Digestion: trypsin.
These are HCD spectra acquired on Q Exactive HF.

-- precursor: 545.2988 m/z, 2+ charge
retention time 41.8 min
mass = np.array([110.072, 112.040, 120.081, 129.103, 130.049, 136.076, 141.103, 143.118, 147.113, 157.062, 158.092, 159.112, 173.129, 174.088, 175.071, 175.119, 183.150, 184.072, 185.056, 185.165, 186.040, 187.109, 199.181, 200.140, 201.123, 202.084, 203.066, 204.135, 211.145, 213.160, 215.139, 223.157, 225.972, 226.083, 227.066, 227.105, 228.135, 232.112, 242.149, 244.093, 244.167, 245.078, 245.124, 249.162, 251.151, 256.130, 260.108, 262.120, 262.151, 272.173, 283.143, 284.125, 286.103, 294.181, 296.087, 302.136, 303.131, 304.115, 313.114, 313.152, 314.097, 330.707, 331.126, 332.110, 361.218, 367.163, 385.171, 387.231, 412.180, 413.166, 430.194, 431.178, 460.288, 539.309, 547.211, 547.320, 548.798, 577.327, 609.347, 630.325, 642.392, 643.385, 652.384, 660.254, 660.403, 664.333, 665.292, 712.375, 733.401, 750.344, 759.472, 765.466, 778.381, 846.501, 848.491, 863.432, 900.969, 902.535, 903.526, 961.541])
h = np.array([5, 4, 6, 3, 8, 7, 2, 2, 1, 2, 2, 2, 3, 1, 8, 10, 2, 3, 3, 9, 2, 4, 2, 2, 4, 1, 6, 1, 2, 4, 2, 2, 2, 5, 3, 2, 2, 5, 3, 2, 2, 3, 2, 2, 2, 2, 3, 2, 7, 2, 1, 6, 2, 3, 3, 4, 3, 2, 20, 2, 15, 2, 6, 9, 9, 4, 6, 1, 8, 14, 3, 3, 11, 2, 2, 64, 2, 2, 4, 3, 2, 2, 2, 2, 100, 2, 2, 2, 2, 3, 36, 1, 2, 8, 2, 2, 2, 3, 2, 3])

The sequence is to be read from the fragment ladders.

Precursor (2+) at m/z 545.2988: neutral mass 1088.583 Da.

Take water plus a proton (19.018) as the start and read the y series from the C-terminus:
y1 175.119: +156.101 = R
y2 262.151: +87.032 = S
y3 361.218: +99.067 = V
y4 460.288: +99.070 = V
y5 547.320: +87.032 = S
y6 660.403: +113.083 = L/I
y7 759.472: +99.069 = V
y8 846.501: +87.029 = S
Last y ion to MH+: 243.09 = a gap that may be D + Q, or E + N, or G + W (this step gives no order)

The b series goes from the N-terminus, and its starting value is a proton (1.007):
b1 130.049: +129.042 = tentatively E
b2 244.093: +114.044 = N
b3 331.126: +87.033 = S
b4 430.194: +99.068 = V

These singly charged ions give only part of the sequence: (129.042 Da)NSVLSVVSR. Each L may be isoleucine.

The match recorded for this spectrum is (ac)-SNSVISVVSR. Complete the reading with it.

- (ac)-S: calculated 129.043, observed 129.042
Peptide mass: 1088.583 Da (calculated).

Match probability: 99%
Matched peaks:
mz,ion
660.403,y6
547.320,y5
759.472,y7
313.114,b3-H2O
314.097,b3-NH3
413.166,b4-NH3
460.288,y4
175.119,y1
361.218,y3
185.165,internal-VI-CO
412.180,b4-H2O
130.049,b1
846.501,y8
262.151,y2
331.126,b3
226.083,b2-H2O
213.160,internal-VI
201.123,internal-IS
187.109,internal-SV
173.129,internal-IS-CO
430.194,b4
184.072,internal-NS-H2O
303.131,a3
227.066,b2-NH3
642.392,y6-H2O
245.124,y2-NH3
244.093,b2
159.112,internal-SV-CO
158.092,y1-NH3
330.707,y6^2
202.084,internal-NS
174.088,internal-NS-CO